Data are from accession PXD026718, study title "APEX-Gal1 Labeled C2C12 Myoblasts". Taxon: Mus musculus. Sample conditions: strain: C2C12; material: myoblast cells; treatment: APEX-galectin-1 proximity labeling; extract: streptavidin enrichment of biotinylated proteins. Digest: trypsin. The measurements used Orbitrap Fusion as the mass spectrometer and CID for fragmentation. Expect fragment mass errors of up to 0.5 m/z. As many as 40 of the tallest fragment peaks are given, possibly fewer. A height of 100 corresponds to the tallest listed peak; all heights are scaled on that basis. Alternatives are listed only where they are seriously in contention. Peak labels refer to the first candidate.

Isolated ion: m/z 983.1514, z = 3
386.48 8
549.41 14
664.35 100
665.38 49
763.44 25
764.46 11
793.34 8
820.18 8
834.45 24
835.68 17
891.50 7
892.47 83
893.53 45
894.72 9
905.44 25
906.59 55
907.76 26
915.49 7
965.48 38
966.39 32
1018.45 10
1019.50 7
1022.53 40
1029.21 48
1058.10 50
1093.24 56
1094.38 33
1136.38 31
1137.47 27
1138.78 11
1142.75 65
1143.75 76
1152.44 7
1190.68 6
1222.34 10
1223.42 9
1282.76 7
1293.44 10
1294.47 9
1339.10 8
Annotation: 549.41 [y4], 664.35 [y5], 763.44 [y6], 834.45 [y7], 905.44 [y8], 1018.45 [y9], 906.59 [y15^2+], 793.34 [b5], 892.47 [b6], 820.18 [b12^2+], 965.48 [b14^2+], 1093.24 [b17^2+], 1142.75 [b18^2+], 1339.10 [b21^2+], 665.38 [y5 isotope], 764.46 [y6 isotope], 893.53 [b6 isotope]
First choice: [TMT6plex]-GEYVDVPFPNQYQYIAAVDYNPR
Probability: 90%
Not ruled out: none in contention
Mods: a TMT 6/10/11-plex tag on the N-terminus | Formula: C134[13C]4H196N31[15N]O40 | Theoretical neutral mass: 2946.4391 Da | Intensity explained: 56% | Bonds covered: 11 of 22 | Source protein: Adhesion G protein-coupled receptor L2 (Adgrl2, Q8JZZ7) | Position in protein: 355-377 | Precursor neutral mass: 2946.432 Da